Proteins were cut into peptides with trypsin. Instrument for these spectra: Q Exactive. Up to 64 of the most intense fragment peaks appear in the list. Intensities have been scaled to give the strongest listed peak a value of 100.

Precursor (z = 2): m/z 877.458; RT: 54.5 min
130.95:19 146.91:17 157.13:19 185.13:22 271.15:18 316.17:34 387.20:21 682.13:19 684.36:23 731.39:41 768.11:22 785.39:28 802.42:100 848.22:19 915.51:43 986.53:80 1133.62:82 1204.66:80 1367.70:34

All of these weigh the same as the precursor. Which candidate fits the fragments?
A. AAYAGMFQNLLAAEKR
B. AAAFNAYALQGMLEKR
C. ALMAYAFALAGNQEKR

C

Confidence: firm
Annotation:
157.13	a2
185.13	b2
316.17	b3
387.20	b4
684.36	y12(2+)
731.39	y6
785.39	y14(2+)
802.42	y7
915.51	y8
986.53	y9
1133.62	y10
1204.66	y11
1367.70	y12